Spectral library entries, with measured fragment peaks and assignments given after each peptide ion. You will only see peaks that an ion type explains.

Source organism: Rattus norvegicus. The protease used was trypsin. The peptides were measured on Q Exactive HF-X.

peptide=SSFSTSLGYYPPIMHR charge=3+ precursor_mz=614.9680
235.1100	6	SF internal
258.1100	8	STS-H2O internal
276.1200	2	STS internal
295.1500	3	y2-NH3
304.1300	10	b3-H2O
312.1800	5	y2
322.1400	2	b3
327.1800	17	y5++
359.1900	2	TSLG internal
375.7100	45	y6++
391.1600	4	b4-H2O
409.1700	2	b4
421.2100	3	SLGY internal
426.1900	3	y3-NH3
439.2400	3	PPIM internal
443.2200	12	y3
457.2400	2	y7++
556.3000	9	y4
567.2800	2	y9++
636.3300	4	y5-NH3
653.3600	53	y5
733.3900	8	y6-NH3
750.4100	100	y6
913.4700	22	y7
1076.5400	7	y8
1133.5500	20	y9
1246.6200	2	y10
Probability: 0.99

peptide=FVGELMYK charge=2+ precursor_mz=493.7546
219.1500	100	a2
247.1400	12	b2
268.1300	3	VGE-H2O internal
286.1400	6	VGE internal
310.1800	45	y2
441.2200	26	y3
554.3000	16	y4
683.3400	4	y5
740.3600	68	y6
839.4300	14	y7
Probability: 0.99

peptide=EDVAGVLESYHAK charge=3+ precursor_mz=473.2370
200.1400	9	y2-H2O
201.1200	6	y2-NH3
213.1600	6	VL internal
215.1000	8	DV internal
217.0800	12	a2
218.1500	23	y2
227.0700	28	b2-H2O
270.1800	11	GVL internal
301.1300	11	YH internal
326.1400	41	b3-H2O
337.2000	5	y3-H2O
341.2200	7	AGVL internal
343.1600	6	DVAG internal
344.1400	6	b3
355.2100	54	y3
358.6700	6	y6-H2O++
370.1500	6	SYH-H2O internal
388.1600	26	SYH internal
397.1700	18	b4-H2O
424.2200	32	y7++
454.1900	16	b5-H2O
459.2000	15	SYHA internal
502.2700	10	y9++
517.2000	14	ESYH internal
518.2700	17	y4
605.3000	85	y5
716.3300	19	y6-H2O
734.3400	100	y6
829.4100	8	y7-H2O
847.4300	97	y7
1003.5100	9	y9
Probability: 0.99

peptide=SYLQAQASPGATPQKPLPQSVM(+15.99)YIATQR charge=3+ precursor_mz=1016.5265
223.1100	93	a2
251.1000	83	b2
313.1500	7	PQS internal
328.1600	18	QAQ internal
346.1700	8	b3-H2O
354.2100	68	PQK internal
364.1900	43	b3
404.2300	9	y3
455.2600	8	TPQK internal
475.2600	22	y4
492.2400	22	b4
545.2700	14	b5-H2O
546.2600	14	b5-NH3
563.2800	25	b5
564.3500	18	PQKPL internal
588.3400	7	y5
655.3300	14	y11++
691.3300	9	b6
745.3600	10	b7-NH3
751.4000	9	y6
762.3800	16	b7
824.4400	10	y14++
849.4100	10	b8
905.0000	17	y16-CH4SO++
937.0000	25	y16++
937.5000	43	y16++ 13C
1020.5400	11	y9-CH4SO
1068.0800	32	y20-CH4SO++
1068.5900	76	y20-CH4SO++ 13C
1084.5400	9	y9
1100.0800	46	y20++
1100.5800	100	y20++ 13C
1143.6000	21	y21++
1144.1000	49	y21++ 13C
1147.1200	11	y22-CH4SO++
1179.1100	9	y22++
1212.6100	10	y10
1234.6400	11	y23-NH3++
1235.1400	19	y23-NH3++ 13C
1243.1400	12	y23++
1245.6500	32	y11-CH4SO
1278.6600	10	y24++
1279.1600	28	y24++ 13C
1309.6500	30	y11
1455.7900	63	y13-CH4SO
1519.8101	52	y13
1809.0000	16	y16-CH4SO
1872.9800	8	y16
Probability: 0.99

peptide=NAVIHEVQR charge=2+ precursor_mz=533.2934
251.1500	8	IH internal
257.1600	12	a3
267.1100	5	HE internal
267.1400	6	b3-H2O
268.1300	7	b3-NH3
285.1600	70	b3
303.1800	7	y2
334.6800	47	y5++
350.2200	3	VIH internal
366.1800	3	HEV internal
391.2200	16	y6++
402.2500	20	y3
440.7500	8	y7++
476.2700	4	y8++
479.2600	3	VIHE internal
524.7800	6	p-NH3++
531.2900	38	y4
647.3100	3	b6-NH3
651.3200	7	y5-NH3
664.3400	3	b6
668.3500	100	y5
764.4000	4	y6-NH3
781.4300	82	y6
880.5000	28	y7
Probability: 0.99

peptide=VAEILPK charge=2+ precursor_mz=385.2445
244.1700	100	y2
300.1600	5	b3
314.1700	23	AEI internal
357.2500	12	y3
470.3300	6	y4
599.3800	15	y5
670.4100	29	y6
Probability: 0.99